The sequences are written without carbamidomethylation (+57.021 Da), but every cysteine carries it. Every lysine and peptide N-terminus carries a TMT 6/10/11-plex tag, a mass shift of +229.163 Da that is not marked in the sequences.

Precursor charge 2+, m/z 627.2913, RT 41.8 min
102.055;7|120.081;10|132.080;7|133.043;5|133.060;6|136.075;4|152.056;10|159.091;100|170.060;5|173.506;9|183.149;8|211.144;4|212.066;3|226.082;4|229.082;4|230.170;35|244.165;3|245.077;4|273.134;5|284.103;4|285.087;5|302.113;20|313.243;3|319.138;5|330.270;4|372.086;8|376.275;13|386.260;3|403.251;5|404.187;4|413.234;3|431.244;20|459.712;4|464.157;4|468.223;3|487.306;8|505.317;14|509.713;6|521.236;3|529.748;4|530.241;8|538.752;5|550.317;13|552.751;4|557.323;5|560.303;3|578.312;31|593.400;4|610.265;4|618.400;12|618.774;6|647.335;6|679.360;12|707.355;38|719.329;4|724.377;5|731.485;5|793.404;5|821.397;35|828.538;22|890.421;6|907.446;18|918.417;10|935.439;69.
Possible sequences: {"GGSFENNWN": 0.99}
Modified residues: only the fixed ones
Explained intensity: 64%
Bonds covered: 6 of 8
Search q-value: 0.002
Protein: ATP-dependent 6-phosphofructokinase, liver type (PFKL, P17858)
Species: Homo sapiens
Stretches of unproven order: G1-S3
Peak labels: y(1) (133.060), y(2) (319.138), b(3) (431.244), b(4) (578.312), b(5) (707.355), b(6) (821.397), b(7) (935.439), y(2)-NH3 (302.113), b(3)-H2O (413.234), b(4)-H2O (560.303), b(7)-NH3 (918.417), a(3) (403.251), a(4) (550.317), a(5) (679.360), a(6) (793.404), a(7) (907.446), p-NH3 2+ (618.774), E immonium (102.055), F immonium (120.081), W immonium (159.091), whole tag (230.170)

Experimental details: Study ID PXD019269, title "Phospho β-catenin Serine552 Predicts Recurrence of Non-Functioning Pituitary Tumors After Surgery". Species sampled: Homo sapiens. SDS lysis of frozen tumour tissue, pooling per subgroup, trypsin digestion, TMT 4-plex labelling, basic pH RP fractionation into 12 fractions, TiO2 phosphopeptide enrichment; nanoLC-MS/MS on Orbitrap Fusion/Velos, HCD, data-dependent. Sample conditions: material: pituitary tumour tissue; clinical group: non-functioning pituitary tumour; extract: TiO2 phosphopeptide enrichment; tmt channels: non-invasive/non-recurrent (126), invasive (127, 129), recurrent (130); fraction: bRPLC fraction 3. Enzymatic digestion was performed using trypsin. Fragmentation | HCD.